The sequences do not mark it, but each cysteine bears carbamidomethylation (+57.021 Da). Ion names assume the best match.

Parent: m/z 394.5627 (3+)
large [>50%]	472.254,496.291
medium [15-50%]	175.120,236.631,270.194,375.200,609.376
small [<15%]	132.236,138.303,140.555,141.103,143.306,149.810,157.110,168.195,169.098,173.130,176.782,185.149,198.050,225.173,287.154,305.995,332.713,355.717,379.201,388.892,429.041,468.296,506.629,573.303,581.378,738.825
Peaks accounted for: {"472.254": "y4", "496.291": "b4", "609.376": "b5", "375.200": "y3", "236.631": "y4^2", "270.194": "b2", "175.120": "y1", "581.378": "a5", "468.296": "a4", "141.103": "int(PA-CO)", "573.303": "y5", "355.717": "b6^2", "169.098": "int(PA)", "287.154": "y5^2", "157.110": "y1-H2O"}
Candidate: RLPELTPAER
Probability correct: 99%
PTMs: none
Calculated monoisotopic mass: 1180.6564 Da
Cleavages seen: 6 of 9
Protein match: Galactose-1-phosphate uridylyltransferase (GALT, P07902)
Protein's organism: Homo sapiens

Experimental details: Sample from Homo sapiens. The sample was digested using trypsin. MS/MS fragmentation: HCD.